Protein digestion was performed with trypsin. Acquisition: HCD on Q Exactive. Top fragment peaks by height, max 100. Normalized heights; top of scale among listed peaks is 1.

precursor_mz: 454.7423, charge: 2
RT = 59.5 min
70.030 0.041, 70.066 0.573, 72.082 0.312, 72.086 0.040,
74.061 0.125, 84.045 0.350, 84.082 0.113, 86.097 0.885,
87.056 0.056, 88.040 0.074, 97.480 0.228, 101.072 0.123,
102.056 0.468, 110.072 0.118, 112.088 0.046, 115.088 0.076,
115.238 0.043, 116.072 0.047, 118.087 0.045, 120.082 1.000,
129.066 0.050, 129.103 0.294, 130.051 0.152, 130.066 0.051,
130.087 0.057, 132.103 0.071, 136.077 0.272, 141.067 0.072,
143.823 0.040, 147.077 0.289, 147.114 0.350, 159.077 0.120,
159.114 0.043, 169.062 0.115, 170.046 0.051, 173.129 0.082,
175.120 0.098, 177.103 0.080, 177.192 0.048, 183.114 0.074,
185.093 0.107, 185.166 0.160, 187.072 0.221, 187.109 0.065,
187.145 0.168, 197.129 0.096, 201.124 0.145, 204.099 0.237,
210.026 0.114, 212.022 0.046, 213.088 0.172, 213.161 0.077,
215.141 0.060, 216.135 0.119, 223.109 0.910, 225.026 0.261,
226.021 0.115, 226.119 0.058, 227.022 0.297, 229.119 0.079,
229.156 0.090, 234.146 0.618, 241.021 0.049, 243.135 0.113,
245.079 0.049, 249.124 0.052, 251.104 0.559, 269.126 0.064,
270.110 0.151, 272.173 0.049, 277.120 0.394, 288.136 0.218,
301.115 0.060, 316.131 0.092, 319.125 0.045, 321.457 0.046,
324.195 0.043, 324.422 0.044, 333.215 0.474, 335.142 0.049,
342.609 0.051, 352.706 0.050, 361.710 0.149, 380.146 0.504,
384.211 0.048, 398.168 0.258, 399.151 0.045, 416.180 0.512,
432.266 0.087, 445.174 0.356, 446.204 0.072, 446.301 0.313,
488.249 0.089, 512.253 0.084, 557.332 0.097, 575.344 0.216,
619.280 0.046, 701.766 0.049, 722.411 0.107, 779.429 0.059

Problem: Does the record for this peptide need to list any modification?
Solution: Modifications to report: none.

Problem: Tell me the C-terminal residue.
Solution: The residue is lysine (K).

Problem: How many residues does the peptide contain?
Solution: The peptide has 8 residues.

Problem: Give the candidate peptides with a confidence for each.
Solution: EGFEIVSK
Estimated confidence: 99%

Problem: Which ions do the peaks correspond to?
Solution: 72.082 (Imm-V), 84.045 (Imm-E-18), 84.082 (Imm-K-17), 86.097 (Imm-L/I), 102.056 (a1), 120.082 (Imm-F), 129.103 (y1-18), 130.087 (y1-17), 147.114 (y1), 159.077 (a2), 169.062 (b2-18), 187.072 (b2), 215.141 (y4-17^2), 216.135 (y2-18), 234.146 (y2), 316.131 (b3-18), 333.215 (y3), 352.706 (y6-18^2), 361.710 (y6^2), 445.174 (b4-18), 446.301 (y4), 557.332 (y5-18), 575.344 (y5), 722.411 (y6), 779.429 (y7)

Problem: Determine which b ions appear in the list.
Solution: b2.

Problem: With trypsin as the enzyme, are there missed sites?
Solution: None present.